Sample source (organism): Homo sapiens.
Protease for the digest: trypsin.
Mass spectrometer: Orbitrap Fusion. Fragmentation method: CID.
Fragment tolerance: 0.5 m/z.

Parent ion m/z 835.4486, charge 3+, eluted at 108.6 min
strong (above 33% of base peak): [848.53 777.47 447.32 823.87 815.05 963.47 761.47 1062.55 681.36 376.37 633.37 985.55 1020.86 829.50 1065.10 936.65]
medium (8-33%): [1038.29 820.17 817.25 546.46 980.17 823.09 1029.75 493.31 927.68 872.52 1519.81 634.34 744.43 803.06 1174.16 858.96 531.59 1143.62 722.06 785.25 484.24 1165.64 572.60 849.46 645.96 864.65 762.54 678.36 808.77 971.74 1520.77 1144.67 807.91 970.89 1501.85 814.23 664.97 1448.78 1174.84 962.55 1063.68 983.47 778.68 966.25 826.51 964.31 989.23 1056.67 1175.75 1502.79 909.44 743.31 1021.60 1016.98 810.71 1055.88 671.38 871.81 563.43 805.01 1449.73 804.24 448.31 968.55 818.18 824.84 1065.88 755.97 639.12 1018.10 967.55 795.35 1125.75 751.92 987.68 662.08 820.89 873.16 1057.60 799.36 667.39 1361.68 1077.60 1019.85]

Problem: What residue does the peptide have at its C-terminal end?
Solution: Lysine, K.

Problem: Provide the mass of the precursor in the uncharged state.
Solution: 2503.324 Da, obtained as 3 × (m/z − 1.00728).

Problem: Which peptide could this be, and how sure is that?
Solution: [TMT6plex]-AETFVWVNNASAHSQSVAK[TMT6plex]
Est. probability: 99%
Close rivals: none

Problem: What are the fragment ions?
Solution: y1 = 376.37 | y2 = 447.32 | y2 13C = 448.31 | y7 2+ = 493.31 | y3 = 546.46 | y9 2+ = 572.60 | y4 = 633.37 | b9 2+ = 645.96 | y11 2+ = 664.97 | b4 = 678.36 | b10 2+ = 681.36 | y12 2+ = 722.06 | y5-NH3 = 744.43 | y5 = 761.47 | y5 13C = 762.54 | b5 = 777.47 | y6 = 848.53 | y6 13C = 849.46 | y14 2+ = 864.65 | b14 2+ = 872.52 | b15 2+ = 936.65 | b6 = 963.47 | b6 13C = 964.31 | y7-H2O = 967.55 | y7-NH3 = 968.55 | b16 2+ = 980.17 | y7 = 985.55 | y16 2+ = 987.68 | y17 2+ = 1038.29 | y8 = 1056.67 | y8 13C = 1057.60 | b7 = 1062.55 | b7 13C = 1063.68 | b18 2+ = 1065.10 | y9 = 1143.62 | y9 13C = 1144.67 | b10 = 1361.68 | b11 = 1448.78 | b11 13C = 1449.73 | b12 = 1519.81 | b12 13C = 1520.77

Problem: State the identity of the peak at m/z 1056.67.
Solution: For m/z 1056.67, the assignment is y8: the last 8 residues (AHSQSVAK), charge 1+.

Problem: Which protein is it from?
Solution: PH and SEC7 domain-containing protein 3 (PSD3, Q9NYI0), residues 8 to 26.

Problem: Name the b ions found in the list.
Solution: b4, b5, b6, b7, b9, b10, b11, b12, b14, b15, b16 and b18.